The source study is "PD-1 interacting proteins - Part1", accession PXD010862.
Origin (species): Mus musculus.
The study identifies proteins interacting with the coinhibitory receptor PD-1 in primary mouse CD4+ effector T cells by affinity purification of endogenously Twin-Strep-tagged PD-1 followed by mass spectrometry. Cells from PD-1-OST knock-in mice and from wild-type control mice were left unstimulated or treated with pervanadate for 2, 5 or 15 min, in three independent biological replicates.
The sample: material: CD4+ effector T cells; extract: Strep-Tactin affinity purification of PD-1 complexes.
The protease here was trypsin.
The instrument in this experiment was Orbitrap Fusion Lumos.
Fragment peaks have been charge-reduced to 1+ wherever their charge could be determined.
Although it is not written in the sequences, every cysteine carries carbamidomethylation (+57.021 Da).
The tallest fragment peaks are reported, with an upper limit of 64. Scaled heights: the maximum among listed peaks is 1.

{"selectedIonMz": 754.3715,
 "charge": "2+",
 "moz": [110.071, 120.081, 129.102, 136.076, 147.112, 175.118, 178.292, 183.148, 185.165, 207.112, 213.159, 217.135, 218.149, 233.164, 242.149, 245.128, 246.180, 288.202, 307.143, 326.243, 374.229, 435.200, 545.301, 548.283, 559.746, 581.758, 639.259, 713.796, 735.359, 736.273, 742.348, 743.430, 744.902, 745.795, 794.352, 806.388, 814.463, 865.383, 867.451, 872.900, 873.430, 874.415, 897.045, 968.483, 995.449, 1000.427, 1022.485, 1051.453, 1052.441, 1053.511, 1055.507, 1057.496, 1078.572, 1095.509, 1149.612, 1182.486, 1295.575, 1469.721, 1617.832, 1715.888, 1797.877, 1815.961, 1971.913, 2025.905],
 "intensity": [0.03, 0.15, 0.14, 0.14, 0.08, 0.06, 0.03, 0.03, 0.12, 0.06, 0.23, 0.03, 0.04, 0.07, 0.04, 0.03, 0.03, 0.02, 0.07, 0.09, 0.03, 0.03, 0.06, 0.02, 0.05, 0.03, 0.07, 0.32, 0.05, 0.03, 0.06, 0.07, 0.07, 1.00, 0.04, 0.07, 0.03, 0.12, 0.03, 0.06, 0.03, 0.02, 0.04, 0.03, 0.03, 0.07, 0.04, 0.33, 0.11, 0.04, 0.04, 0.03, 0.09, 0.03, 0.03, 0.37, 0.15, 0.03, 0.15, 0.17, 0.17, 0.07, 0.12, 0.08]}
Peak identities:
| m/z | ion |
|---|---|
| 129.102 | y(1)-H2O |
| 147.112 | y(1) |
| 185.165 | a(2) |
| 213.159 | b(2) |
| 242.149 | internal-LGA |
| 307.143 | y(2) |
| 326.243 | b(3) |
| 435.200 | y(4) |
| 548.283 | y(5) |
| 794.352 | y(7) |
| 865.383 | y(8) |
| 1051.453 | y(10) |
| 1182.486 | y(11) |
| 1295.575 | y(12) |
Top hit: VLIMGEAMDLGACK, confident, 99%
Calculated mass: 1506.7244 Da
Mass error: +2.7 ppm
Intensity explained: 30%
Cleavages seen: 9 of 13
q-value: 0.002
Protein match: Protein MCM10 homolog (Mcm10, Q0VBD2)
Position in protein: 394-407